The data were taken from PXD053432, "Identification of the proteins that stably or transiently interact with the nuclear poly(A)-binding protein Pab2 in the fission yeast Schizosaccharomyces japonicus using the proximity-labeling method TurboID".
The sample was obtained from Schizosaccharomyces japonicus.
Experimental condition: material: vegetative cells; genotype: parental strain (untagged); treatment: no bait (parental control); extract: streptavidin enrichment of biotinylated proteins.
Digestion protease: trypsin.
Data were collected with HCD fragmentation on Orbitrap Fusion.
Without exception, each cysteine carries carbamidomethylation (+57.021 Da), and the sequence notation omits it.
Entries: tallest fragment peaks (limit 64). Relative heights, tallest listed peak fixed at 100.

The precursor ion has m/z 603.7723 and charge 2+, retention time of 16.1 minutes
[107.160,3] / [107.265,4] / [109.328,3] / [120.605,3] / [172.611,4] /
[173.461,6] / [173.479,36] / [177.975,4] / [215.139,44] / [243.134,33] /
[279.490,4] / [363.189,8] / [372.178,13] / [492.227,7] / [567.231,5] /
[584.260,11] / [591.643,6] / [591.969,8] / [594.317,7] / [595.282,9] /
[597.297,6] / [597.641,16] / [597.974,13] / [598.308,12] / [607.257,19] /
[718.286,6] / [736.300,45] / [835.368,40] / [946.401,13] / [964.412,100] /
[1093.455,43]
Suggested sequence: IEEVEDESEK, probability 99%
Theoretical neutral mass: 1205.5299 Da
Share of listed intensity explained: 70%
Cleavages seen: 7 of 9
From protein: Hsp90-like protein (hsp90, B6JYK3)
Residues: 237-246
Protein's organism: Schizosaccharomyces japonicus
Neutral mass: 1205.530 Da
Residues the ladder does not order: S8-K10
Fragment matches: 215.139 [a2], 243.134 [b2], 363.189 [y3], 372.178 [b3], 492.227 [y4], 607.257 [y5], 718.286 [y6-H2O], 736.300 [y6], 835.368 [y7], 946.401 [y8-H2O], 964.412 [y8], 1093.455 [y9]